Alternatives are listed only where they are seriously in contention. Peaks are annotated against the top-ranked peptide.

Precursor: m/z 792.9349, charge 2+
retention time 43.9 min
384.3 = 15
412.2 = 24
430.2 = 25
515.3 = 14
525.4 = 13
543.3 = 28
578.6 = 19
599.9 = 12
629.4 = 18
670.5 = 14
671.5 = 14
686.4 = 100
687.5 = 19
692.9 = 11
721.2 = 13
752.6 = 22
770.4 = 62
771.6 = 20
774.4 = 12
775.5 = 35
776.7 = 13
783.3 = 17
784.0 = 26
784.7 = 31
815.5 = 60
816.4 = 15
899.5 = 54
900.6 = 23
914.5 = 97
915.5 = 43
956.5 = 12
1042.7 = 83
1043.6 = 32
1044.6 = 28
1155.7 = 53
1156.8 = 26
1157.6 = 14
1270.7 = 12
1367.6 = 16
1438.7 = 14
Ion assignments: [(629.4, "y6"), (686.4, "y7 +G"), (815.5, "y8 +E"), (914.5, "y9 +V"), (1042.7, "y10 +K"), (1155.7, "y11 +I"), (578.6, "y11^2+"), (1270.7, "y12 +D"), (721.2, "y14^2+ +GL"), (430.2, "b5"), (543.3, "b6 +I"), (671.5, "b7 +K"), (770.4, "b8 +V"), (899.5, "b9 +E"), (956.5, "b10 +G"), (1367.6, "b14"), (1438.7, "b15 +A"), (412.2, "b5-18"), (525.4, "b6-18"), (515.3, "a6 or y5-17"), (784.0, "p-18^2+"), (687.5, "y7 isotope"), (771.6, "b8 isotope"), (816.4, "y8 isotope"), (900.6, "b9 isotope"), (915.5, "y9 isotope"), (1043.6, "y10 isotope"), (1156.8, "y11 isotope")]
Candidate: SGGLDIKVEGPNSIAK (prob. 99%)
PTMs: none; Matched intensity: 81%; Backbone bonds with an ion: 10 of 15; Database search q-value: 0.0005; Measured neutral mass: 1583.855 Da; Order not shown by the fragments: S1-G2, G3-L4, P11-I14

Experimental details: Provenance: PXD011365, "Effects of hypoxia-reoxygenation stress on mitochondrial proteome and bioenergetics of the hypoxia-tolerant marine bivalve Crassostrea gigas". Biological source: Magallana gigas. Conditions of this sample: material: gill mitochondria. Protein digestion was performed with trypsin. The fragments were produced by CID. Fragments were measured at unit resolution, so match them within 0.5 m/z.